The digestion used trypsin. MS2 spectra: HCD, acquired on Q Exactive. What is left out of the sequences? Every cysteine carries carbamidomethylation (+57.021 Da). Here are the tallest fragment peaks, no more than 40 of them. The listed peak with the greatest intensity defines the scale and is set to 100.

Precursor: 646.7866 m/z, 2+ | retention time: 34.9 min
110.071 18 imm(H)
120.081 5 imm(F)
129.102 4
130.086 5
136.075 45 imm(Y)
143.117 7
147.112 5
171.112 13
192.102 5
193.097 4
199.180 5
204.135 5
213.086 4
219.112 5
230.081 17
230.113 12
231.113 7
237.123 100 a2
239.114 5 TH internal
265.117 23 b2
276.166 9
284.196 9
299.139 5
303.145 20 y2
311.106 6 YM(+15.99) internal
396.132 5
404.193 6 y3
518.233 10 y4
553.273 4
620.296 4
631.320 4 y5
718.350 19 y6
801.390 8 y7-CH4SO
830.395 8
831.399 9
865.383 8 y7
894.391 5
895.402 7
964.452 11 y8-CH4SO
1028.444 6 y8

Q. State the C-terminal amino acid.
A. F, that is, phenylalanine.

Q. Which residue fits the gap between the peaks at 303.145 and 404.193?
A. The observed gap, 101.048, agrees with the residue mass of threonine (T), 101.048.

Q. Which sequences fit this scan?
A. TYYM(+15.99)SINTHF 0.99

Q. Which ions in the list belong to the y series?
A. y2, y3, y4, y5, y6, y7 and y8.

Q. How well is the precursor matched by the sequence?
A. m/z calculated: 646.7844. Resulting error: +3.3 ppm.

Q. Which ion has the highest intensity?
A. You are looking at a2 at m/z 237.123, which corresponds to the first 2 residues (TY), charge 1+, minus CO.